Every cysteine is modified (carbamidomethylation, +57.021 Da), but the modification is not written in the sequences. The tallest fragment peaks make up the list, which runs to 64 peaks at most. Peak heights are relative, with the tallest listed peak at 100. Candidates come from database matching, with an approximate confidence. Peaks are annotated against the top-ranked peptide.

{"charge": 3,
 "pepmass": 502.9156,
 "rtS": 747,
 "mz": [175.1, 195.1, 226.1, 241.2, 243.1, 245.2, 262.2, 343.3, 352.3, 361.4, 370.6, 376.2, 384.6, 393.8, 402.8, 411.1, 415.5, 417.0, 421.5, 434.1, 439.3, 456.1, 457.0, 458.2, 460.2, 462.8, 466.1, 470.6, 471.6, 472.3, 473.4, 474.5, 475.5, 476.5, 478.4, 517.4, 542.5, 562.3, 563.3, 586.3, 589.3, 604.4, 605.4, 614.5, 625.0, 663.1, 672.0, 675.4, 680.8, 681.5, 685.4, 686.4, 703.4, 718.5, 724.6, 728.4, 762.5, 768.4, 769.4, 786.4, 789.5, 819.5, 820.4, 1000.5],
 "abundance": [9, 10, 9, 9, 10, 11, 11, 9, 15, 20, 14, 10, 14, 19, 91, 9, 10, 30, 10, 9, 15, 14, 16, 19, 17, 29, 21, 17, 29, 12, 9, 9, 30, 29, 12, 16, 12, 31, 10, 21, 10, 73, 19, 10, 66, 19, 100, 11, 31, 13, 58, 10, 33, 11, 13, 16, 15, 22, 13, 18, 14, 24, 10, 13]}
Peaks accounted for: 241.2 [b_2-H2O+] | 245.2 [y_2-NH3+ or y_4++] | 262.2 [y_2+] | 352.3 [b_6++ or y_6++] | 361.4 [y_3+] | 402.8 [y_7++ or b_7++] | 417.0 [y_11+++] | 460.2 [y_8++ or y_12+++] | 517.4 [y_9++] | 586.3 [y_5-H2O+] | 604.4 [y_5+] | 605.4 [y_5+ isotope] | 625.0 [y_11++] | 672.0 [b_12-H2O++] | 680.8 [b_12++] | 703.4 [y_6+ or b_6+]
Likeliest peptide: EESKNDTVDKVDK (prob. 0.99)
Modified residues: none
Theoretical neutral mass: 1505.7209 Da
Precursor mass error: +2.7 ppm
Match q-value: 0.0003
Measured neutral mass: 1505.725 Da
Residues the ladder does not order: S3-K4, N5-V8, D9-K10

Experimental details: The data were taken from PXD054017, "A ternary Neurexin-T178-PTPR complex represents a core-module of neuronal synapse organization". Species listed for the study: Mus musculus and Rattus norvegicus. The sample: material: brain membrane fraction; treatment: affinity purification with anti-NRX1-3; method: Orbitrap Elite, CID top10. For digestion, trypsin was used. Acquired with CID fragmentation. Fragment masses are of low resolution, good to about 0.5 m/z.